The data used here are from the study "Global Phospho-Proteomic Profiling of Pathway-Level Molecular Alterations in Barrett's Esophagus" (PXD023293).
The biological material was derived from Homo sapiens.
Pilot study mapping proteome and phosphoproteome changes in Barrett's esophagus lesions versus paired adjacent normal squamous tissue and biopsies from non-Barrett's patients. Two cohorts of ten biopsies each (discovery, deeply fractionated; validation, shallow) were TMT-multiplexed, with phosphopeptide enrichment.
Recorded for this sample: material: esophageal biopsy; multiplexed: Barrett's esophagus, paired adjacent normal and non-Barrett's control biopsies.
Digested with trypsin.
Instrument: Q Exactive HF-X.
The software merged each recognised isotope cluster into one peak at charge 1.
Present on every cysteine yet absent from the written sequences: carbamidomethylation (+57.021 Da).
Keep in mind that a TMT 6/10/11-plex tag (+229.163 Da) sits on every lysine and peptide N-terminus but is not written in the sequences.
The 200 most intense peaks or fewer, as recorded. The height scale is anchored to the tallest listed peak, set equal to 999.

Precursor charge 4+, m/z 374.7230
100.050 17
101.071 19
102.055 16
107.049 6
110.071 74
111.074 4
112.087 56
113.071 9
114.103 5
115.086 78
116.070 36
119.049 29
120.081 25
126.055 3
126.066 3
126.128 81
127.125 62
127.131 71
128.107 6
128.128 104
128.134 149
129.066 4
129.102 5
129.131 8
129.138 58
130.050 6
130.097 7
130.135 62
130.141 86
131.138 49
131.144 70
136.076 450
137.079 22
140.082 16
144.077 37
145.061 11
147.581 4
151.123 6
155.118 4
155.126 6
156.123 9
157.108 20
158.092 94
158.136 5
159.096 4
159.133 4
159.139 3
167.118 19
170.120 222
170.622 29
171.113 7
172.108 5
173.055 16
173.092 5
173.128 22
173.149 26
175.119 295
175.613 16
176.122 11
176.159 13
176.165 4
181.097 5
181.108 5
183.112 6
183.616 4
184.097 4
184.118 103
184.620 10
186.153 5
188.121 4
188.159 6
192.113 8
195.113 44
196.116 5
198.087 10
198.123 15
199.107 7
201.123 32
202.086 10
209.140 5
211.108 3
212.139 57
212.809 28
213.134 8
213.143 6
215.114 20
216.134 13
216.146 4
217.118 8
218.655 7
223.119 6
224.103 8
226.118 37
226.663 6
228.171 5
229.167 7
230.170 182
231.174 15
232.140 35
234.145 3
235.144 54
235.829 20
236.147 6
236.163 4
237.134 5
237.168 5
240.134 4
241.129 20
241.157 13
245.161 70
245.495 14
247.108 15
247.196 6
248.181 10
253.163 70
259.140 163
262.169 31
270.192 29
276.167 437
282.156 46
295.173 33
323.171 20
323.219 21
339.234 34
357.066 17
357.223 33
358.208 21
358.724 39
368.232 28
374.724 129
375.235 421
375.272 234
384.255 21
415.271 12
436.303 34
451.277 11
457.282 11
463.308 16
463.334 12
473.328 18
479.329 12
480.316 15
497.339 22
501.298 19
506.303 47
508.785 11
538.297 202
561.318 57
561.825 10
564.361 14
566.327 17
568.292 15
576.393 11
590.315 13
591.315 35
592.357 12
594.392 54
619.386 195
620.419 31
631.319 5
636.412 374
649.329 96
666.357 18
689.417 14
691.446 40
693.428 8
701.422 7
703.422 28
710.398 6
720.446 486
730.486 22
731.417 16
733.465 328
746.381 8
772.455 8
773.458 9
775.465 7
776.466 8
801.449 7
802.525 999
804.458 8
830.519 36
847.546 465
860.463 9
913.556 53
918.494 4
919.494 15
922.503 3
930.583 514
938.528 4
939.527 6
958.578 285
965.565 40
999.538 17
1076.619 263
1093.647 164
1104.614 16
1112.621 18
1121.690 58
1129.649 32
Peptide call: HLRPPQYVTR
Probability: 0.99
PTMs: only the fixed ones
Theoretical neutral mass: 1494.8622 Da
Error: +0.4 ppm
Share of listed intensity explained: 61%
Backbone bonds with an ion: 9 of 9
Protein match: Protein FAM83H (FAM83H, Q6ZRV2)
Residues: 67-76
Organism: Homo sapiens
Measured neutral mass: 1494.863 Da
Marked peaks:
175.12  y1
276.17  y2
188.12  y3 2+
538.30  y4
666.36  y5
860.46  y7
508.79  y8 2+
1129.65  y9
184.12  b1 2+
480.32  b2
636.41  b3
212.81  b3 3+
733.47  b4
245.16  b4 3+
830.52  b5
958.58  b6
561.32  b7 2+
157.11  y1-H2O
158.09  y1-NH3
259.14  y2-NH3
357.22  y3-H2O
358.21  y3-NH3
649.33  y5-NH3
746.38  y6-NH3
999.54  y8-NH3
1112.62  y9-NH3
619.39  b3-NH3
358.72  b4-NH3 2+
1104.61  b7-NH3
339.23  a1
802.53  a5
930.58  a6
374.72  parent 4+
167.12  internal-PP-CO
173.13  internal-VT-CO
183.11  internal-VT-H2O
195.11  internal-PP
198.12  internal-PQ-CO
201.12  internal-VT
226.12  internal-PQ
270.19  internal-LR
323.17  internal-PPQ
101.07  Q immonium
110.07  H immonium
112.09  R-NH3 immonium
136.08  Y immonium
230.17  cleaved tag
126.13  tag reporter
127.13  tag reporter
127.13  tag reporter
128.13  tag reporter
128.13  tag reporter
129.13  tag reporter
129.14  tag reporter
130.14  tag reporter
130.14  tag reporter
131.14  tag reporter
131.14  tag reporter
111.07  H immonium M+1
137.08  Y immonium M+1
159.10  y1-NH3 M+1
176.12  y1 M+1
184.62  b1 2+ M+1
196.12  internal-PP M+1
213.14  b3 3+ M+1
231.17  cleaved tag M+1
245.50  b4 3+ M+1
561.83  b7 2+ M+1